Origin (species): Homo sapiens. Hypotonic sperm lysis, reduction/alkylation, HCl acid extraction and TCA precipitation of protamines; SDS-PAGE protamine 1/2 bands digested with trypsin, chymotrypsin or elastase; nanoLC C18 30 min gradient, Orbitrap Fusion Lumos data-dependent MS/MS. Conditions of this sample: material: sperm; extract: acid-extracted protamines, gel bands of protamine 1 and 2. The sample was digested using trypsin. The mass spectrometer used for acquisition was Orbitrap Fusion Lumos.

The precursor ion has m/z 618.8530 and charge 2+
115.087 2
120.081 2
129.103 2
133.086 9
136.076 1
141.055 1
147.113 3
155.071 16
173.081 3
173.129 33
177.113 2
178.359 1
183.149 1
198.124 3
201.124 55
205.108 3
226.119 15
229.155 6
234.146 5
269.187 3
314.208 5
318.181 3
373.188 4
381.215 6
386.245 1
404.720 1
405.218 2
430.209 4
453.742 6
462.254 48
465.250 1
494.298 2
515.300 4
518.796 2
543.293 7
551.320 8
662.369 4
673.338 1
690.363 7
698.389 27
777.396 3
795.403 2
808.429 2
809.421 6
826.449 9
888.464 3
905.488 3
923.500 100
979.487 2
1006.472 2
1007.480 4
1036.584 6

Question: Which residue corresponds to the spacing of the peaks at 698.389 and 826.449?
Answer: Peak-to-peak difference 128.060; matches glutamine (Q), residue mass 128.059.

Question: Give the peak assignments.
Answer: 120.081 [immonium F]; 129.103 [y1-H2O]; 147.113 [y1]; 173.129 [a2]; 198.124 [internal PQ-CO]; 201.124 [b2]; 226.119 [internal PQ]; 234.146 [y2]; 314.208 [b3]; 318.181 [internal FGL]; 373.188 [internal PQF]; 381.215 [y3]; 404.720 [y7-H2O^2+]; 405.218 [y7-NH3^2+]; 430.209 [internal PQFG]; 453.742 [y8-NH3^2+]; 462.254 [y8^2+]; 465.250 [internal FGLF]; 494.298 [y4]; 518.796 [y9^2+]; 543.293 [internal PQFGL]; 551.320 [y5]; 690.363 [internal PQFGLF]; 698.389 [y6]; 808.429 [y7-H2O]; 809.421 [y7-NH3]; 826.449 [y7]; 905.488 [y8-H2O]; 923.500 [y8]; 1036.584 [y9]

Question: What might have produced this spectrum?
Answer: {"SLIPQFGLFSK": "firm, 99%"}

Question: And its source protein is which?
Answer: Serine protease inhibitor Kazal-type 2 (SPINK2, P20155), residues 20 to 30.

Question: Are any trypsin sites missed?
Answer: No site was missed.